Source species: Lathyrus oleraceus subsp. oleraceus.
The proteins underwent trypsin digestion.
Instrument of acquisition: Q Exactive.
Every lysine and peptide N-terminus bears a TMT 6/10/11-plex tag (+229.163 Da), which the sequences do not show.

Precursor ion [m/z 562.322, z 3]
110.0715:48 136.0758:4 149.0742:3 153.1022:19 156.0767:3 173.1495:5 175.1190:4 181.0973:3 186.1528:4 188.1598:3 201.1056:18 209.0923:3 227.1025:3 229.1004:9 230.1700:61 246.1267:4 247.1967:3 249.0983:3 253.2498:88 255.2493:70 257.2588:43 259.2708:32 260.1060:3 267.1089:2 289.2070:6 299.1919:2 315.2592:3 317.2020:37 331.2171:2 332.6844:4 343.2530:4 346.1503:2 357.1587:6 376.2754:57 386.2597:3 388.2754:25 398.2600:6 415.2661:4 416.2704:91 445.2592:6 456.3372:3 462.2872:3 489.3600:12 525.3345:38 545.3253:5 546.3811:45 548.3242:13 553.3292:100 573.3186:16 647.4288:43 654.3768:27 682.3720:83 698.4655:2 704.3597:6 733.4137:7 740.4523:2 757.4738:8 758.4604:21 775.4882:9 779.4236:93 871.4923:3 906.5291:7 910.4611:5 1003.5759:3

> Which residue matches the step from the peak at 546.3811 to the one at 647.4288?
The gap comes to 101.0477. The residue that fits is threonine (T), residue mass 101.0477.

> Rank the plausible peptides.
  SVHEPMQTGLK (0.99)

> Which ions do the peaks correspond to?
110.07 = immonium H; 201.11 = int. PM-CO; 209.09 = int. EP-H2O; 227.10 = int. EP; 229.10 = int. PM; 230.17 = cleaved tag; 249.10 = int. HE-H2O; 260.11 = int. MQ; 267.11 = int. HE; 289.21 = a1; 317.20 = b1; 332.68 = b4-H2O++; 357.16 = int. PMQ; 376.28 = y1; 388.28 = a2; 398.26 = b2-H2O; 416.27 = b2; 489.36 = y2; 525.33 = a3; 546.38 = y3; 553.33 = b3; 647.43 = y4; 654.38 = a4; 682.37 = b4; 757.47 = y5-H2O; 758.46 = y5-NH3; 775.49 = y5; 779.42 = b5; 906.53 = y6; 910.46 = b6; 1003.58 = y7

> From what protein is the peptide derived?
ATP synthase subunit alpha, mitochondrial (ATPA, P05493, Pisum sativum), residues 143 to 153; the same sequence is also encoded elsewhere (other genes: 3).